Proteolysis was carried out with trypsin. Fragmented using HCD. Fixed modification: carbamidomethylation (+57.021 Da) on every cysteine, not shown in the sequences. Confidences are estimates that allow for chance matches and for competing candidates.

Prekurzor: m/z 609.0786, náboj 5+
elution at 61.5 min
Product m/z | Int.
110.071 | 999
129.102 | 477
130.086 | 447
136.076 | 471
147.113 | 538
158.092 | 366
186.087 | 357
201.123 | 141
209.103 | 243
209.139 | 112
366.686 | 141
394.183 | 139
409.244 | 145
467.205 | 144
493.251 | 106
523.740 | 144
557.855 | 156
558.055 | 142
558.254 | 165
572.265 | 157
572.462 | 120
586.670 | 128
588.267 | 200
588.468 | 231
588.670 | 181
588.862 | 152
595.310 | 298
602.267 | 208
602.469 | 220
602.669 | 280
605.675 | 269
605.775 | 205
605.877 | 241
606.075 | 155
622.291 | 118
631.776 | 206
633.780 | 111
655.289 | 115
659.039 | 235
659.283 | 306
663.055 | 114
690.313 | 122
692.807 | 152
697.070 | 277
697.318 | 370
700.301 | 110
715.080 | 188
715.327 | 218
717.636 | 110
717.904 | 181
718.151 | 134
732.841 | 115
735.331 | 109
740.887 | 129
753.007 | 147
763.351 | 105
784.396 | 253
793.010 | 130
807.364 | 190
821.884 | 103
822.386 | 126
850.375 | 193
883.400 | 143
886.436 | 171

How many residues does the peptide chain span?
The peptide has 27 residues.

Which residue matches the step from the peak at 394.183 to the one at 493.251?
Spacing 99.068 -> valine (V), residue mass 99.068.

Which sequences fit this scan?
NAAHVEYSTAARHYAHTDCPGHADYVK - almost certain

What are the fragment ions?
147.113 is y1; 409.244 is y3; 595.310 is y5; 366.686 is y6++; 886.436 is y8; 523.740 is y9++; 631.776 is y11++; 700.301 is y12++; 467.205 is y12+++; 690.313 is y18+++; 753.007 is y20+++; 807.364 is y21+++; 850.375 is y22+++; 883.400 is y23+++; 557.855 is y24^5; 186.087 is b2; 394.183 is b4; 493.251 is b5; 622.291 is b6; 558.254 is b11++; 821.884 is b15++; 129.102 is y1-H2O; 130.086 is y1-NH3; 715.327 is y6-NH3; 158.092 is a2; 605.675 is precursor-NH3^5; 209.103 is internal-AH; 110.071 is H immonium; 136.076 is Y immonium; 558.055 is y24^5 13C; 605.877 is precursor-NH3^5 13C; 606.075 is precursor-NH3^5 13C2; 822.386 is b15++ 13C